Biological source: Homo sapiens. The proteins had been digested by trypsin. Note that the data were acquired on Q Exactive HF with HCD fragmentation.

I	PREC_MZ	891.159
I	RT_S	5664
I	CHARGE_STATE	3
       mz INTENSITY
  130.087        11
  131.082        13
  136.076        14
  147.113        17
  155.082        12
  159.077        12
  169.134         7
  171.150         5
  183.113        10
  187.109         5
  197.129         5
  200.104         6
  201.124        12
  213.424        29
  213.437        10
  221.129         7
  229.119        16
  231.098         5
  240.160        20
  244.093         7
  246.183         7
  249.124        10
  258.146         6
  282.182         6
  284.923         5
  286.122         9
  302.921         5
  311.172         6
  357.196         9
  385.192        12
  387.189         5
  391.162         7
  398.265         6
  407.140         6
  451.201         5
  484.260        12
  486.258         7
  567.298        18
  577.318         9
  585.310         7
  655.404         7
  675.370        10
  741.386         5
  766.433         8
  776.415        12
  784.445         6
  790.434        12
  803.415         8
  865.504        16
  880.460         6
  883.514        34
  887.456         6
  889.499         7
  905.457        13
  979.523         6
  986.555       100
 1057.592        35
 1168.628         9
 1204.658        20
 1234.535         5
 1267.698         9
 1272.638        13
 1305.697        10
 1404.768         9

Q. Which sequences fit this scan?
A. RVETGVLKPGMVVTFAPVNVTTEVK
Match confidence: fairly confident

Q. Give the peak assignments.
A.
mz,ion
986.555,y9
1057.592,y10
1204.658,y11
147.113,y1
385.192,internal PGMV
790.434,y7
484.260,internal PGMVV
130.087,y1-NH3
1305.697,y12
286.122,internal PGM
1267.698,b12
1168.628,b11
1404.768,y13
577.318,y5
486.258,b4
889.499,y8
585.310,internal PGMVVT
246.183,y2
258.146,internal TGV
311.172,internal PVN
387.189,internal VETG

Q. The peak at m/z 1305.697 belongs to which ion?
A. The ion at m/z 1305.697 is y12, corresponding to the last 12 residues (TFAPVNVTTEVK), charge 1+.

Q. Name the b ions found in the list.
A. b4, b11 and b12.